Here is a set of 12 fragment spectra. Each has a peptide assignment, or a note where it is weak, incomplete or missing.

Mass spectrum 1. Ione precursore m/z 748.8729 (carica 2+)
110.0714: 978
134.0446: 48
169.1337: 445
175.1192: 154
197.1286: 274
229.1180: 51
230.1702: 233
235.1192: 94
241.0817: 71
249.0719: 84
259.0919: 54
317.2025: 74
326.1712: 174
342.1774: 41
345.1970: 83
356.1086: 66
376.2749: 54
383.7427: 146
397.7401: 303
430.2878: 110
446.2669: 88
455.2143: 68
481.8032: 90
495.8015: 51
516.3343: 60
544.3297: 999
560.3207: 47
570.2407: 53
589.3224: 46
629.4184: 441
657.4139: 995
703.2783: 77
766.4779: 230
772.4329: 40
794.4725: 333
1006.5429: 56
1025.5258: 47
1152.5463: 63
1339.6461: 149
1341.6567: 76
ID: (+229.16)-DMLC(+57.02)TGSQSLR (0.90)
PTMs: a TMT 6/10/11-plex tag on the N-terminus and carbamidomethylation on C4
Calculated monoisotopic mass: 1495.7326 Da
Share of listed intensity explained: 9%
Observed mass: 1495.731 Da
Marked peaks:
* 175.1192 = y1 +R
* 1152.5463 = y10
* 345.1970 = b1 +(+229.16)-D
* 589.3224 = b3 +ML
* 317.2025 = a1
* 230.1702 = whole tag

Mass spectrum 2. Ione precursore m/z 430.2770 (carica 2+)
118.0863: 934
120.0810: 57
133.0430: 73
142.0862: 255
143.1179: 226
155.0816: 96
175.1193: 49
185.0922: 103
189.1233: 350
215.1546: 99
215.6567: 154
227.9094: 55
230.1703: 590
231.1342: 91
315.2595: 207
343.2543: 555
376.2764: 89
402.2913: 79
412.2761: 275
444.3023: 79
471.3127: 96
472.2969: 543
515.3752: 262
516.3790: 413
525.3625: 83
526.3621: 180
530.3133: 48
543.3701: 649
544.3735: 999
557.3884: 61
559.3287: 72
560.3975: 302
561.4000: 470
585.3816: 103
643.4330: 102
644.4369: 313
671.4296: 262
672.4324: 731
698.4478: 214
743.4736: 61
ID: (+229.16)-VAGITGL (0.30); alternatively (+229.16)-VAGITGI (0.30)
Observed mass: 858.539 Da
Marked peaks under the best match:
* 189.1233 = y2 +GL
* 671.4296 = b5
* 643.4330 = a5
* 230.1703 = whole tag

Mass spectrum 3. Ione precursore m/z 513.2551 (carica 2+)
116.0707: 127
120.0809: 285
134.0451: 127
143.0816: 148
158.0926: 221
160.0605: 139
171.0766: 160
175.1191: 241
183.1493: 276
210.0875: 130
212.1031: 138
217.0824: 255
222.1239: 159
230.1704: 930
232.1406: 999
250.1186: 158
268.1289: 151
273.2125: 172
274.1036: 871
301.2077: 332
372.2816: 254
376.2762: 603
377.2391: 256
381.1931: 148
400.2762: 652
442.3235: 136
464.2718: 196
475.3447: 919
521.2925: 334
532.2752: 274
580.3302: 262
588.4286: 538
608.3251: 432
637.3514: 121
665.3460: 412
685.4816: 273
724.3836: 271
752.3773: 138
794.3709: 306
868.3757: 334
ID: (+229.16)-AAC(+57.02)FDGR (0.90)
PTMs: a TMT 6/10/11-plex tag on the N-terminus and carbamidomethylation on C3
Calculated monoisotopic mass: 1024.4963 Da
Share of listed intensity explained: 29%
Observed mass: 1024.496 Da
Marked peaks:
* 175.1191 = y1 +R
* 232.1406 = y2 +G
* 301.2077 = b1 +(+229.16)-A
* 532.2752 = b3 +AC(+57.02)
* 794.3709 = b5 +FD
* 158.0926 = y1-17
* 273.2125 = a1
* 120.0809 = F immonium
* 230.1704 = whole tag

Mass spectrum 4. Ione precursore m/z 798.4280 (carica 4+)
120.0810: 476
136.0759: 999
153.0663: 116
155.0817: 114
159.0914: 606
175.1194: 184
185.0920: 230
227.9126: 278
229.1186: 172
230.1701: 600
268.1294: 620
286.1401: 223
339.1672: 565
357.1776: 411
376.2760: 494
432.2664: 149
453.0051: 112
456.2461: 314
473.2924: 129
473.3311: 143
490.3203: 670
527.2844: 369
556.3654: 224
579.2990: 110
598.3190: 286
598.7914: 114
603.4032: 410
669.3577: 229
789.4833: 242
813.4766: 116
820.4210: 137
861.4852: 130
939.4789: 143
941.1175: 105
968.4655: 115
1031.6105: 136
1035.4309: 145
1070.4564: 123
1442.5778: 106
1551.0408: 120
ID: (+42.01)-AATAVAAAVAGTESAQGPPGPAASLELWLNK(+229.16) (0.90)
PTMs: acetylation on the N-terminus and a TMT 6/10/11-plex tag on K31
Calculated monoisotopic mass: 3189.6873 Da
Share of listed intensity explained: 61%
Observed mass: 3189.683 Da
Marked peaks:
* 376.2760 = y1 +K(+229.16)
* 490.3203 = y2 +N
* 603.4032 = y3 +L
* 789.4833 = y4 +W
* 1031.6105 = y6 +EL
* 185.0920 = b2 +(+42.01)-AA
* 286.1401 = b3 +T
* 357.1776 = b4 +A
* 456.2461 = b5 +V
* 527.2844 = b6 +A
* 598.3190 = b7 +A
* 669.3577 = b8 +A
* 473.2924 = y2-17
* 268.1294 = b3-18
* 339.1672 = b4-18
* 155.0817 = int(GP)
* 159.0914 = W immonium
* 230.1701 = whole tag

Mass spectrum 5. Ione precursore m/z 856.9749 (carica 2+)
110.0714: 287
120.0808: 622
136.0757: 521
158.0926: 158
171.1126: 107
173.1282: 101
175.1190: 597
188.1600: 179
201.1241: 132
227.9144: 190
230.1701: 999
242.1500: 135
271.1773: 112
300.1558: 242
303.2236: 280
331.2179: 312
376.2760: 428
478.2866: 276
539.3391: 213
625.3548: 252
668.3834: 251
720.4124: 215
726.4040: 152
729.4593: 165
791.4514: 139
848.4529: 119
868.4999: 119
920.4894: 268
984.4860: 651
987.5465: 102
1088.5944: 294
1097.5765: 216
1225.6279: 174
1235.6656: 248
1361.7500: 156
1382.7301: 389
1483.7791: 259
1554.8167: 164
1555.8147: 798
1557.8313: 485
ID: (+229.16)-TFFTEELQLSIR (0.99)
PTMs: a TMT 6/10/11-plex tag on the N-terminus
Calculated monoisotopic mass: 1711.9348 Da
Share of listed intensity explained: 55%
Observed mass: 1711.935 Da
Marked peaks:
* 175.1190 = y1 +R
* 729.4593 = y6
* 987.5465 = y8 +EE
* 1088.5944 = y9 +T
* 1235.6656 = y10 +F
* 1382.7301 = y11 +F
* 331.2179 = b1 +(+229.16)-T
* 478.2866 = b2 +F
* 625.3548 = b3 +F
* 726.4040 = b4 +T
* 984.4860 = b6 +EE
* 1097.5765 = b7 +L
* 1225.6279 = b8 +Q
* 158.0926 = y1-17
* 271.1773 = y2-17
* 303.2236 = a1
* 173.1282 = int(LS-28)
* 201.1241 = int(LS)
* 242.1500 = int(LQ)
* 120.0808 = F immonium
* 230.1701 = whole tag

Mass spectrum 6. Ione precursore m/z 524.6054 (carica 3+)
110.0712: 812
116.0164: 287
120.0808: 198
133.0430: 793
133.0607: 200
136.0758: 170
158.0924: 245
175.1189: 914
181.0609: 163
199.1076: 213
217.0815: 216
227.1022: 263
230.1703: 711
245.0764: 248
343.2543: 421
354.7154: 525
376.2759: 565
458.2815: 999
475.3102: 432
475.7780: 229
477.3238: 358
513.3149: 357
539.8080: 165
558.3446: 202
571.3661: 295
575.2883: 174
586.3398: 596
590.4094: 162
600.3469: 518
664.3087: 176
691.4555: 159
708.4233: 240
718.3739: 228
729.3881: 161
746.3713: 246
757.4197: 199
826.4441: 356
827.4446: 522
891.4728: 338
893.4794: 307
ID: (+229.16)-LDQC(+57.02)PESPLQR (0.99)
PTMs: a TMT 6/10/11-plex tag on the N-terminus and carbamidomethylation on C4
Calculated monoisotopic mass: 1570.7976 Da
Share of listed intensity explained: 47%
Observed mass: 1570.794 Da
Marked peaks:
* 175.1189 = y1 +R
* 513.3149 = y4 +PLQ
* 600.3469 = y5 +S
* 729.3881 = y6 +E
* 826.4441 = y7 +P
* 343.2543 = b1 +(+229.16)-L
* 458.2815 = b2 +D
* 586.3398 = b3 +Q
* 746.3713 = b4 +C(+57.02)
* 158.0924 = y1-17
* 558.3446 = a3
* 718.3739 = a4
* 133.0430 = C(cam) immonium
* 230.1703 = whole tag

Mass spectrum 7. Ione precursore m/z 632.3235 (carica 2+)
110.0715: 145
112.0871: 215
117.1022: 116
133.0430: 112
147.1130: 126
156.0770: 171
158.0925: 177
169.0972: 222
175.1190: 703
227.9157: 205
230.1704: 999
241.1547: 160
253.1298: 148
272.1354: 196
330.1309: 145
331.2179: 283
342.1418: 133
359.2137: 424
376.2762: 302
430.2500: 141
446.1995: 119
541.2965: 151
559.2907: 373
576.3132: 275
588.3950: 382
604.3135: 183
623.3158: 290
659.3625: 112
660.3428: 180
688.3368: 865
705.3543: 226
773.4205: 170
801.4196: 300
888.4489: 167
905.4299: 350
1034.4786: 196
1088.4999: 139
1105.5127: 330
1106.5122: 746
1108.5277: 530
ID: (+229.16)-EAEEISSNR (0.99)
PTMs: a TMT 6/10/11-plex tag on the N-terminus
Calculated monoisotopic mass: 1262.6305 Da
Share of listed intensity explained: 59%
Observed mass: 1262.632 Da
Marked peaks:
* 175.1190 = y1 +R
* 576.3132 = y5
* 705.3543 = y6 +E
* 905.4299 = y8 +AE
* 359.2137 = b1 +(+229.16)-E
* 430.2500 = b2 +A
* 559.2907 = b3 +E
* 688.3368 = b4 +E
* 801.4196 = b5 +I
* 888.4489 = b6 +S
* 158.0925 = y1-17
* 272.1354 = y2-17
* 446.1995 = y4-17
* 331.2179 = a1
* 660.3428 = a4
* 773.4205 = a5
* 623.3158 = precursor-18^2
* 330.1309 = int(AEE)
* 112.0871 = R-17 immonium
* 230.1704 = whole tag

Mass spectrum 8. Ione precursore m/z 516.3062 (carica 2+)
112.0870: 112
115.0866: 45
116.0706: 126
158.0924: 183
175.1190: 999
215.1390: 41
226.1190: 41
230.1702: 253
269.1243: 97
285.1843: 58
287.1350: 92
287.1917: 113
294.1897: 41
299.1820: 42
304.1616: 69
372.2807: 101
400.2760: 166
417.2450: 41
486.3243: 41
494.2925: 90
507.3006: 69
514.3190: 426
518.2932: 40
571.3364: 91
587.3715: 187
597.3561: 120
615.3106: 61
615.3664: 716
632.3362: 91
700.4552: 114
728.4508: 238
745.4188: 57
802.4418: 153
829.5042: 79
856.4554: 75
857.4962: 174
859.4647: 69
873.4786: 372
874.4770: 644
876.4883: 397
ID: (+229.16)-GINTLER (0.99)
PTMs: a TMT 6/10/11-plex tag on the N-terminus
Calculated monoisotopic mass: 1030.5974 Da
Share of listed intensity explained: 65%
Observed mass: 1030.598 Da
Marked peaks:
* 175.1190 = y1 +R
* 304.1616 = y2 +E
* 417.2450 = y3 +L
* 518.2932 = y4 +T
* 632.3362 = y5 +N
* 745.4188 = y6 +I
* 287.1917 = b1 +(+229.16)-G
* 400.2760 = b2 +I
* 514.3190 = b3 +N
* 615.3664 = b4 +T
* 728.4508 = b5 +L
* 857.4962 = b6 +E
* 158.0924 = y1-17
* 287.1350 = y2-17
* 615.3106 = y5-17
* 597.3561 = b4-18
* 372.2807 = a2
* 486.3243 = a3
* 587.3715 = a4
* 700.4552 = a5
* 507.3006 = precursor-18^2
* 215.1390 = int(TL)
* 112.0870 = R-17 immonium
* 230.1702 = whole tag

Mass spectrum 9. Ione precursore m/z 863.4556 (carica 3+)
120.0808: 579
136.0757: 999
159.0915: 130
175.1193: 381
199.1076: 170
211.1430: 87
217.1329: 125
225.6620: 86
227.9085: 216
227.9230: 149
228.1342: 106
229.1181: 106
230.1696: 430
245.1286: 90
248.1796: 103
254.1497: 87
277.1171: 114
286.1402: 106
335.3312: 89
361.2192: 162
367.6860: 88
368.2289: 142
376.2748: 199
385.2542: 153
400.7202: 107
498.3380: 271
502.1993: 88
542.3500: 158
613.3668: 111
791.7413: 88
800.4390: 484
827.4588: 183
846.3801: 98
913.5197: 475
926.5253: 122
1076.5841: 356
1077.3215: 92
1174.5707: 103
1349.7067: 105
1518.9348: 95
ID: (+229.16)-QAIEELYYFEFVVDDLPIR (0.99)
PTMs: a TMT 6/10/11-plex tag on the N-terminus
Calculated monoisotopic mass: 2587.3413 Da
Share of listed intensity explained: 67%
Observed mass: 2587.345 Da
Marked peaks:
* 175.1193 = y1 +R
* 385.2542 = y3 +PI
* 498.3380 = y4 +L
* 613.3668 = y5 +D
* 827.4588 = y7 +VD
* 926.5253 = y8 +V
* 1349.7067 = y11 +FEF
* 542.3500 = b3 +(+229.16)-QAI
* 800.4390 = b5 +EE
* 913.5197 = b6 +L
* 1076.5841 = b7 +Y
* 368.2289 = y3-17
* 211.1430 = int(LP)
* 229.1181 = int(DL)
* 277.1171 = int(FE)
* 120.0808 = F immonium
* 136.0757 = Y immonium
* 230.1696 = whole tag

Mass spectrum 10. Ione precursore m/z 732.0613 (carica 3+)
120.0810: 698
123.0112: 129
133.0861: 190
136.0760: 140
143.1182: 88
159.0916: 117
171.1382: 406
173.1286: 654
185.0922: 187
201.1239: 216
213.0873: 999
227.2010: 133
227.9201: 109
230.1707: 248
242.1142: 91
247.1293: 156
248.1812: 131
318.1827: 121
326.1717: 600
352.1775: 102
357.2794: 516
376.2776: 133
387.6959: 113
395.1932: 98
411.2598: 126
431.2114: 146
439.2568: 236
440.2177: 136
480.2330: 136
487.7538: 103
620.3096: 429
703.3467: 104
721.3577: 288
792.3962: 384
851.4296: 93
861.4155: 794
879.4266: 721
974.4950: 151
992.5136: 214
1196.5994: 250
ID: (+229.16)-SSTDTASIFGIIPDIISLD (0.90)
PTMs: a TMT 6/10/11-plex tag on the N-terminus
Calculated monoisotopic mass: 2193.1619 Da
Share of listed intensity explained: 51%
Observed mass: 2193.162 Da
Marked peaks:
* 247.1293 = y2 +LD
* 620.3096 = b4
* 721.3577 = b5 +T
* 792.3962 = b6 +A
* 879.4266 = b7 +S
* 992.5136 = b8 +I
* 1196.5994 = b10 +FG
* 703.3467 = b5-18
* 861.4155 = b7-18
* 974.4950 = b8-18
* 851.4296 = a7
* 318.1827 = int(IFG)
* 326.1717 = int(IPD)
* 439.2568 = int(IIPD)
* 120.0810 = F immonium
* 230.1707 = whole tag

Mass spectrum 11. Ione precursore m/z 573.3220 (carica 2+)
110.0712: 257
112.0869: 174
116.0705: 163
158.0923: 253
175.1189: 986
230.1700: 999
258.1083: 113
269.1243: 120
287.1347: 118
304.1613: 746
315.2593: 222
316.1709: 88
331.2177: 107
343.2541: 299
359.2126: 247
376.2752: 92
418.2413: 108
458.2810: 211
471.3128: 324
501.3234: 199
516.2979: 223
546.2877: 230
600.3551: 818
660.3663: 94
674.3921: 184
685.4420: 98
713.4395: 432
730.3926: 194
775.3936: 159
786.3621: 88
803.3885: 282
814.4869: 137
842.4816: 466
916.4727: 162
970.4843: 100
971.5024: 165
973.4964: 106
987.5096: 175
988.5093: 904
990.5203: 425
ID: (+229.16)-IQELEER (0.95); alternatively (+229.16)-LQELEER (0.05)
PTMs: a TMT 6/10/11-plex tag on the N-terminus
Calculated monoisotopic mass: 1144.6291 Da
Share of listed intensity explained: 60%
Observed mass: 1144.629 Da
Marked peaks under the best match:
* 175.1189 = y1 +R
* 304.1613 = y2 +E
* 546.2877 = y4 +LE
* 803.3885 = y6 +QE
* 343.2541 = b1 +(+229.16)-I
* 471.3128 = b2 +Q
* 600.3551 = b3 +E
* 713.4395 = b4 +L
* 842.4816 = b5 +E
* 158.0923 = y1-17
* 287.1347 = y2-17
* 786.3621 = y6-17
* 315.2593 = a1
* 685.4420 = a4
* 814.4869 = a5
* 258.1083 = int(QE)
* 112.0869 = R-17 immonium
* 230.1700 = whole tag

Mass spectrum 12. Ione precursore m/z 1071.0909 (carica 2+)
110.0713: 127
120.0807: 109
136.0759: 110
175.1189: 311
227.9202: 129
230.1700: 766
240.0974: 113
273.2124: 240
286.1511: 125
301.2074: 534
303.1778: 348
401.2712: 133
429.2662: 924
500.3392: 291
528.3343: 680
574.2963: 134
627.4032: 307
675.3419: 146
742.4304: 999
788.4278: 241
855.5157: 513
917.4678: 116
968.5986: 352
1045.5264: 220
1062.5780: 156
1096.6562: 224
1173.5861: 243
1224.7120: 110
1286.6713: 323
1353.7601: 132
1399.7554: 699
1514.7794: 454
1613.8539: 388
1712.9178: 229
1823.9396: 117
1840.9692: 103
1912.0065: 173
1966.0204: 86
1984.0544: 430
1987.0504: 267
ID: (+229.16)-AQVVDLLQQELTAAEQR (0.99)
PTMs: a TMT 6/10/11-plex tag on the N-terminus
Calculated monoisotopic mass: 2140.1691 Da
Share of listed intensity explained: 87%
Observed mass: 2140.167 Da
Marked peaks:
* 175.1189 = y1 +R
* 303.1778 = y2 +Q
* 574.2963 = y5 +AAE
* 675.3419 = y6 +T
* 788.4278 = y7 +L
* 917.4678 = y8 +E
* 1045.5264 = y9 +Q
* 1173.5861 = y10 +Q
* 1286.6713 = y11 +L
* 1399.7554 = y12 +L
* 1514.7794 = y13 +D
* 1613.8539 = y14 +V
* 1712.9178 = y15 +V
* 1840.9692 = y16 +Q
* 301.2074 = b1 +(+229.16)-A
* 429.2662 = b2 +Q
* 528.3343 = b3 +V
* 627.4032 = b4 +V
* 742.4304 = b5 +D
* 855.5157 = b6 +L
* 968.5986 = b7 +L
* 1096.6562 = b8 +Q
* 1224.7120 = b9 +Q
* 1353.7601 = b10 +E
* 286.1511 = y2-17
* 1823.9396 = y16-17
* 273.2124 = a1
* 401.2712 = a2
* 500.3392 = a3
* 1062.5780 = precursor-17^2
* 230.1700 = whole tag

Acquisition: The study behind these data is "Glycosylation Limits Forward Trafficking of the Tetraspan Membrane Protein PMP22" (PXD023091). Derived from Homo sapiens. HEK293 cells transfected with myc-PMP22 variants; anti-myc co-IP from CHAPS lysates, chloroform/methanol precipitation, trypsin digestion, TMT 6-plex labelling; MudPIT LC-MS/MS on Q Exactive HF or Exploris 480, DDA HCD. Experimental condition: strain: HEK293; material: cell lysate; treatment: anti-myc co-immunoprecipitation (PMP22 bait); extract: anti-myc immunoprecipitate; method: TMT 6-plex, MudPIT LC-MS/MS. Protein digestion was performed with trypsin. These are HCD spectra.